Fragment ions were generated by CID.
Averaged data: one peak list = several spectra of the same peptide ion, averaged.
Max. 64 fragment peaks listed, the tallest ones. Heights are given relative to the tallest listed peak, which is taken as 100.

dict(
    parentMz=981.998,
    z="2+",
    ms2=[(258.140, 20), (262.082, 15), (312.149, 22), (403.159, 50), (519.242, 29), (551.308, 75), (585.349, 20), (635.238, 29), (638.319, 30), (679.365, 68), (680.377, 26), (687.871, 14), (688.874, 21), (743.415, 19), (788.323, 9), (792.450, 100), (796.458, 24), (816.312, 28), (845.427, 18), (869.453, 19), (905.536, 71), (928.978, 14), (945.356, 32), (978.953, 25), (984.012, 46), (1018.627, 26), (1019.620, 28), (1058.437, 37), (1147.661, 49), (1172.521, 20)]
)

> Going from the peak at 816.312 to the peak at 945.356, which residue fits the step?
A difference of 129.044 is observed; it matches glutamate (E), residue mass 129.043.

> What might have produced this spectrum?
LC[Carbamidomethyl]EYSYELLLQYLQK
Est. probability: 99%

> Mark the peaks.
m/z 258.140: y2-NH3
m/z 403.159: b3
m/z 551.308: y4
m/z 635.238: b5-H2O
m/z 679.365: y5
m/z 680.377: y5 13C
m/z 788.323: a6
m/z 792.450: y6
m/z 816.312: b6
m/z 845.427: y13(2+)
m/z 905.536: y7
m/z 945.356: b7
m/z 1018.627: y8
m/z 1019.620: y8 13C
m/z 1058.437: b8
m/z 1147.661: y9

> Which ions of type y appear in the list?
y4, y5, y6, y7, y8, y9 and y13.